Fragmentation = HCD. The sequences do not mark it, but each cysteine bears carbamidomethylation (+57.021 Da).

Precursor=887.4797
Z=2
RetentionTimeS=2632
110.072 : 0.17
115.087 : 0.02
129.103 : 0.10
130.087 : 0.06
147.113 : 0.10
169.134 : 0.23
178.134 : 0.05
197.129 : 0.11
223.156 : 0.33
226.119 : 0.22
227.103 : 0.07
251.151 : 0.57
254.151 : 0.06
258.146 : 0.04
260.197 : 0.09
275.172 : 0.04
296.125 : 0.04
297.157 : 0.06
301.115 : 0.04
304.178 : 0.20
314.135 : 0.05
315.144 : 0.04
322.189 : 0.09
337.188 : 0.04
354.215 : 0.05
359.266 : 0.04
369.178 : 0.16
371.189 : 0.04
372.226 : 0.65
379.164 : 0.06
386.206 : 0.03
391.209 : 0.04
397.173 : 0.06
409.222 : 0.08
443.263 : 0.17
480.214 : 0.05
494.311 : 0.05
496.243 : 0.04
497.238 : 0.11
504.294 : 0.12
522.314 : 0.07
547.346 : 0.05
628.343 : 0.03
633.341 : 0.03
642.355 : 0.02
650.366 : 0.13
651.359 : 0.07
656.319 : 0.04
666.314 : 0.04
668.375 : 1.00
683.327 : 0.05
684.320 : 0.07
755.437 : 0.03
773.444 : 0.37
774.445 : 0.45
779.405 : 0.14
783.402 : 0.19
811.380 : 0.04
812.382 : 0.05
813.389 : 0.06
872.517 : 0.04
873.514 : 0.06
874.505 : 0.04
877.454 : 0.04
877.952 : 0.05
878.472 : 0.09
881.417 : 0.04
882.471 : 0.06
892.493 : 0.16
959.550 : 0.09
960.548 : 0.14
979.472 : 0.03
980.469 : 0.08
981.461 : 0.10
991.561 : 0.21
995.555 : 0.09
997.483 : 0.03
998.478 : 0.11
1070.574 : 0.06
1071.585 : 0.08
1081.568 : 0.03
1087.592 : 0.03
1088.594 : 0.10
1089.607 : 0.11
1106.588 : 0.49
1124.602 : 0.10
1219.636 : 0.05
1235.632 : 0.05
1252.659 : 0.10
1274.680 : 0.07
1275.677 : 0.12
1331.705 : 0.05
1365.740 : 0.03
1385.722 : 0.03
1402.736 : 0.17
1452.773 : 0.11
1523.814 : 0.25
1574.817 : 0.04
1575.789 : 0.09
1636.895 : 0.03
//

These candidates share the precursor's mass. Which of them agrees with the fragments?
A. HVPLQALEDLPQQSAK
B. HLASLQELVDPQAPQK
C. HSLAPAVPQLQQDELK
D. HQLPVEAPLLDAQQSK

HLASLQELVDPQAPQK, listed as B. Matched b and y ions per candidate: 2 for A, 24 for B, 7 for C and 3 for D.

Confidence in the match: 99%
Peak identities: 147.113 [y1], 275.172 [y2], 372.226 [y3], 443.263 [y4], 668.375 [y6], 783.402 [y7], 882.471 [y8], 995.555 [y9], 1124.602 [y10], 1252.659 [y11], 1365.740 [y12], 1452.773 [y13], 1523.814 [y14], 1636.895 [y15], 251.151 [b2], 322.189 [b3], 409.222 [b4], 650.366 [b6], 779.405 [b7], 892.493 [b8], 991.561 [b9], 1106.588 [b10], 1331.705 [b12], 1402.736 [b13], 129.103 [y1-H2O], 130.087 [y1-NH3], 258.146 [y2-NH3], 354.215 [y3-H2O], 1235.632 [y11-NH3], 304.178 [b3-H2O], 391.209 [b4-H2O], 504.294 [b5-H2O], 633.341 [b6-NH3], 1385.722 [b13-NH3], 223.156 [a2], 878.472 [parent-H2O++], 226.119 [int PQ], 297.157 [int PQA], 110.072 [imm(H)]